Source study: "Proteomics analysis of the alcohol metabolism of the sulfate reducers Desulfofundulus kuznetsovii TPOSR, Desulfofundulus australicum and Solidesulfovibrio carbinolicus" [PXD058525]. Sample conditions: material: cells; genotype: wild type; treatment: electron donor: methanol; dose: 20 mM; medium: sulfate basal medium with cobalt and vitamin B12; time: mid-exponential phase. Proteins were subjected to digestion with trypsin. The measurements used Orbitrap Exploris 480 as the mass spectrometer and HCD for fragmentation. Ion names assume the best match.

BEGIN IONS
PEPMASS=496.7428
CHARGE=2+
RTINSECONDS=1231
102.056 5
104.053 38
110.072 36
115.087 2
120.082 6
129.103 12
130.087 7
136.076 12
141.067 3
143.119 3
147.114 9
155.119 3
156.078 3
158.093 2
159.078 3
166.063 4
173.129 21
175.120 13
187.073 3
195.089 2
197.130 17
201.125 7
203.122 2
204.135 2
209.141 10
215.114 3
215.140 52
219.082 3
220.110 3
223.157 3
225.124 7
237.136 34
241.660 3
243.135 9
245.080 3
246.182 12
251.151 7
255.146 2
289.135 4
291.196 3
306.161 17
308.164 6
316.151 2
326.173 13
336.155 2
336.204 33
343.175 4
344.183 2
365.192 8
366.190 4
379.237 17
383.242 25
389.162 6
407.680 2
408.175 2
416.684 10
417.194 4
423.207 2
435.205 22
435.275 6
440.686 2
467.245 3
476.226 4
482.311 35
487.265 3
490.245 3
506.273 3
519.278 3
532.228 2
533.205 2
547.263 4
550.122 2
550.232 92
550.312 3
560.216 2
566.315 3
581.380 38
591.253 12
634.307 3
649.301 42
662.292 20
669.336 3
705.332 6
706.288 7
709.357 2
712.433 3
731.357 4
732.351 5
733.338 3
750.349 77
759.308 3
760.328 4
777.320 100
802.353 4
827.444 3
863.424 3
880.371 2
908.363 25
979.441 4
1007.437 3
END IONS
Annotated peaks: 175.120 (y1+), 306.161 (y2+), 435.205 (y3+), 550.232 (y4+), 649.301 (y5+), 750.349 (y6+), 243.135 (b2+), 344.183 (b3+), 158.093 (y1-NH3+), 289.135 (y2-NH3+), 417.194 (y3-H2O+), 533.205 (y4-NH3+), 316.151 (y5-H2O++), 225.124 (b2-H2O+), 326.173 (b3-H2O+), 102.056 (a1+), 215.140 (a2+), 104.053 (immonium M)
Best match: ELTVDEMR
Posterior probability: 99%
Close rivals: -
Modified residues: none
Error: +6.6 ppm
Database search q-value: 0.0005
Neutral mass: 991.471 Da
Order taken from the database: E1-L2
Likely interfering peptide: HLPSAYSPDDLSGK [z=3] - 147.114 (y1+), 204.135 (y2+), 251.151 (b2+), 506.273 (b5+), 519.278 (y5+), 634.307 (y6+), 669.336 (b6+), 731.357 (y7+)